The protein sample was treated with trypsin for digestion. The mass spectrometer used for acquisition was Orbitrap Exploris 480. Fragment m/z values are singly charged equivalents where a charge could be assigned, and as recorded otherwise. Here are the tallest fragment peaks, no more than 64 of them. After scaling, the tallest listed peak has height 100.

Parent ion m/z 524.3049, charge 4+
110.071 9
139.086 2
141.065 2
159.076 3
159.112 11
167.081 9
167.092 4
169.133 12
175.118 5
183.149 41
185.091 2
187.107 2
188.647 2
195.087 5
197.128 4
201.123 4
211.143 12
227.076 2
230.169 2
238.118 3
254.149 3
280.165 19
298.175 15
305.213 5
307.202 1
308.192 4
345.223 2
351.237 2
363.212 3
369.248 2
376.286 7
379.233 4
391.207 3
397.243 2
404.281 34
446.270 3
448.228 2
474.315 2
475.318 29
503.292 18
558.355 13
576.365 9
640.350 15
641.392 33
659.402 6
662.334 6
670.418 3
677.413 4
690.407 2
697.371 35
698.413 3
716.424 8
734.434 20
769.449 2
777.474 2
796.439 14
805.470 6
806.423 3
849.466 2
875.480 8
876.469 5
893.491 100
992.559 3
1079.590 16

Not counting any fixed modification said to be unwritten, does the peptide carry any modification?
Yes, this peptide carries a TMTpro tag on the N-terminus.

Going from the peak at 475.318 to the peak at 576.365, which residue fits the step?
The difference is 101.047, which corresponds to threonine (T), residue mass 101.048.

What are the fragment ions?
175.118 (y1 +R), 345.223 (y3 +LG), 446.270 (y4 +T), 503.292 (y5 +G), 640.350 (y6 +H), 697.371 (y7 +G), 796.439 (y8 +V), 893.491 (y9 +P), 992.559 (y10 +V), 1079.590 (y11 +S), 404.281 (b1 +[TMTpro]-V), 475.318 (b2 +A), 576.365 (b3 +T), 677.413 (b4 +T), 734.434 (b5 +G), 805.470 (b6 +A), 876.469 (y9-NH3), 558.355 (b3-H2O), 659.402 (b4-H2O), 716.424 (b5-H2O), 376.286 (a1), 777.474 (a6), 141.065 (internal TG-H2O), 159.076 (internal TG), 159.112 (internal SV-CO), 167.092 (internal GH-CO), 169.133 (internal VP-CO), 183.149 (internal PI-CO), 187.107 (internal SV), 195.087 (internal GH), 197.128 (internal VP), 201.123 (internal IS), 211.143 (internal PI), 254.149 (internal PVG), 280.165 (internal PIS-H2O), 298.175 (internal PIS), 391.207 (internal PVGH), 397.243 (internal PISV), 448.228 (internal PVGHG), 110.071 (Imm-H), 305.213 (cleaved tag)

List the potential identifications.
[TMTpro]-VATTGAPISVPVGHGTLGR, very high, 99%

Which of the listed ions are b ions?
b1, b2, b3, b4, b5 and b6.

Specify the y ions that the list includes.
y1, y3, y4, y5, y6, y7, y8, y9, y10 and y11.